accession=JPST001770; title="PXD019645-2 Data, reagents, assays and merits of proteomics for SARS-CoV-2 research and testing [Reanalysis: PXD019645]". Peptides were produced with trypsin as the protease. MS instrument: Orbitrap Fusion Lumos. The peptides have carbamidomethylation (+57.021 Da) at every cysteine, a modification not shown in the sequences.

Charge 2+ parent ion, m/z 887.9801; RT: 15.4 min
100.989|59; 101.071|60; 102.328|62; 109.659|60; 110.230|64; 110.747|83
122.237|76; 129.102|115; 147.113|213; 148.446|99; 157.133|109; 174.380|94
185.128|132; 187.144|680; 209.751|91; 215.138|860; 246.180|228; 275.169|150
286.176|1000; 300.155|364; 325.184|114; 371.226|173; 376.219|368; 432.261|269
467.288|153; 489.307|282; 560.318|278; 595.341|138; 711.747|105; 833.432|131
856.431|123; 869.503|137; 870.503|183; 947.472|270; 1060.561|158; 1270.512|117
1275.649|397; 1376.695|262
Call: TIALTGSALNCLGAWVK
Certainty: confident, 99%
Chemical formula: C79H131N21O23S; Share of listed intensity explained: 62%; Backbone bonds with an ion: 11 of 16; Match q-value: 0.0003
Ions assigned: 147.113 is y1 | 246.180 is y2 | 432.261 is y3 | 560.318 is y5 | 833.432 is y7 | 947.472 is y8 | 1060.561 is y9 | 1275.649 is y12 | 1376.695 is y13 | 215.138 is b2 | 286.176 is b3 | 129.102 is y1-H2O | 187.144 is a2 | 157.133 is int(IA-CO) | 185.128 is int(IA)